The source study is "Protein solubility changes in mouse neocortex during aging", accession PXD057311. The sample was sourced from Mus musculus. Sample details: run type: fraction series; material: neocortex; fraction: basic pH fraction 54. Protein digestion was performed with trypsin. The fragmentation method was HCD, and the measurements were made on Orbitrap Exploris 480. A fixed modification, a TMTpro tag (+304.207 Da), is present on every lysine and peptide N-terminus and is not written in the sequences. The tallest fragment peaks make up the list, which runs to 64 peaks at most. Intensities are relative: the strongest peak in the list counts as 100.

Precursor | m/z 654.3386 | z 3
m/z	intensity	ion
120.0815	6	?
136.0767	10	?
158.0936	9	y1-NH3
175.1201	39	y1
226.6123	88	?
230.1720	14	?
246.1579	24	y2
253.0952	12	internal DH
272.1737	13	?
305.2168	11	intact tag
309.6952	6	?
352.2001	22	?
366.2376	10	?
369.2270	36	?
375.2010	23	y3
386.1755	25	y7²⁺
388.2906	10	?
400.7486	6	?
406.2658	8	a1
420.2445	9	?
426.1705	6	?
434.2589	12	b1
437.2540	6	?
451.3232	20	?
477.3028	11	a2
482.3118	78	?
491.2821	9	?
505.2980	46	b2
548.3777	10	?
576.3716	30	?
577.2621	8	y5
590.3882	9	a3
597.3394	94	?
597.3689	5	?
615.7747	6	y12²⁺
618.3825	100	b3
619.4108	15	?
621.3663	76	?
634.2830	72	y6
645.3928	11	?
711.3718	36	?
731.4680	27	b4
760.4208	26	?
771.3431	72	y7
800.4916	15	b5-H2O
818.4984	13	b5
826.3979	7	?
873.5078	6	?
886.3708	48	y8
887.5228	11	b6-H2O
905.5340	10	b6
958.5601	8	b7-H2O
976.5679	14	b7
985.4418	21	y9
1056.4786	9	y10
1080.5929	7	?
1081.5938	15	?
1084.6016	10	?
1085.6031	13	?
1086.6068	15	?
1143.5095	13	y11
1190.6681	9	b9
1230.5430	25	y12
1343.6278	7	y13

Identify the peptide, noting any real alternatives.
EALLSSAVDHGSDEAR
Chance of being right: 99%

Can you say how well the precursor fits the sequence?
Error +6.0 ppm vs. calculated m/z 654.3347.